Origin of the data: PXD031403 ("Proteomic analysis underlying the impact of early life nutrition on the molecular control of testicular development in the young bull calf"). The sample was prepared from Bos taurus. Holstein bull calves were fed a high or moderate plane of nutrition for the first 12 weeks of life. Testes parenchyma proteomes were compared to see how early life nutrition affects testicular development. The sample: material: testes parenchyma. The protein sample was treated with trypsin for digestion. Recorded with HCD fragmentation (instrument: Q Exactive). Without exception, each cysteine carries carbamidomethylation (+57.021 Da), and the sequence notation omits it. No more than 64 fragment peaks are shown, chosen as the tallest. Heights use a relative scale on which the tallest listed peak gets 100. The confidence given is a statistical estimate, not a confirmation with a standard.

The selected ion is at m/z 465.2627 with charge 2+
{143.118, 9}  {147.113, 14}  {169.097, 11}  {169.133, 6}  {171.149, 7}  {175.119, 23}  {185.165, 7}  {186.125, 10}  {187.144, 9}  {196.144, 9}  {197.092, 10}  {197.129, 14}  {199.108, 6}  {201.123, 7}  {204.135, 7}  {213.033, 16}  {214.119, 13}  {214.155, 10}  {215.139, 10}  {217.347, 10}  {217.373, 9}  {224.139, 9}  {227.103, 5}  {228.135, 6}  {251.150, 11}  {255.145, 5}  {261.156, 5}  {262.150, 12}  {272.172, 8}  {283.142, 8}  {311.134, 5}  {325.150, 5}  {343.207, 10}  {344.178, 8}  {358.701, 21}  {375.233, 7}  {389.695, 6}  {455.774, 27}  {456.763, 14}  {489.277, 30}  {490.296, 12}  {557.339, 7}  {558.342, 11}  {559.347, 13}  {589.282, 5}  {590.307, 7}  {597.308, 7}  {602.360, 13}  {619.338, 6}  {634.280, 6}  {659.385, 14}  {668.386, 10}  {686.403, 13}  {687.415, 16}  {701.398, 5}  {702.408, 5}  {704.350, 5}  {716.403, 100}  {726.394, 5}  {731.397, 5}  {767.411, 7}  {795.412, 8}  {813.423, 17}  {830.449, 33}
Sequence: VNGGLNLSR (near certain, 99%)
Mods: none | Precursor error: +2.0 ppm | Bonds covered: 8 of 8 | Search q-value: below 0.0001 | Source protein: Protein phosphatase 1G (PPM1G, P79126) | Protein positions: 388-396 | Organism: Bos taurus
Interpreted peaks:
y1	175.119
a2	186.125
b2-NH3	197.092
internal LS	201.123
b2	214.119
internal LN	228.135
y2	262.150
b4-NH3	311.134
y7(2+)	358.701
y3	375.233
y4	489.277
y5	602.360
y6	659.385
y7	716.403
y8-NH3	813.423
y8	830.449